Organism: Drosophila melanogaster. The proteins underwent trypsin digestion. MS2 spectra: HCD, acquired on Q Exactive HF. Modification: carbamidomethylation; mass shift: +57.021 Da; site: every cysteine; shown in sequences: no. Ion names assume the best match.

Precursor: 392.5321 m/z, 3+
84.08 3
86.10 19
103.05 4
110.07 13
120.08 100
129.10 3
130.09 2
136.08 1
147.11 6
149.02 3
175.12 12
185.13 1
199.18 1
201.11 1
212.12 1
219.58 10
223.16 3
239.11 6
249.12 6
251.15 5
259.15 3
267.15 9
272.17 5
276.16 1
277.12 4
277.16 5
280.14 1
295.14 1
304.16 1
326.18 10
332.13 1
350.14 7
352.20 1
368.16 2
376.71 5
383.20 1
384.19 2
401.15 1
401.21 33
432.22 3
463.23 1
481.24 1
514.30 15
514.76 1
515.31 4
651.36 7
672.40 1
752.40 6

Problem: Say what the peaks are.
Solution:
* 86.10 = immonium L/I
* 110.07 = immonium H
* 120.08 = immonium F
* 175.12 = y1+
* 201.11 = y3++
* 223.16 = int. HL-CO
* 239.11 = int. TH
* 249.12 = int. FE-CO
* 251.15 = int. HL
* 267.15 = a2+
* 277.12 = int. FE
* 295.14 = b2+
* 304.16 = y2+
* 326.18 = y5++
* 350.14 = int. ETH-H2O
* 352.20 = int. THL
* 368.16 = int. ETH
* 376.71 = y6++
* 383.20 = y3-H2O+
* 384.19 = y3-NH3+
* 401.21 = y3+
* 432.22 = y7-H2O++
* 481.24 = int. ETHL
* 514.30 = y4+
* 514.76 = y8++
* 651.36 = y5+
* 752.40 = y6+

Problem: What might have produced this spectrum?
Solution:
1. FFETHLPER - 99%

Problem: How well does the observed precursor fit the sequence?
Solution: Against the calculated m/z of 392.5330, the error is -2.2 ppm.

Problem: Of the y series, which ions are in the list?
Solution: y1, y2, y3, y4, y5, y6 and y8.

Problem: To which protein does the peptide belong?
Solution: Heme oxygenase (Ho, Q9VGJ9), residues 73 to 81.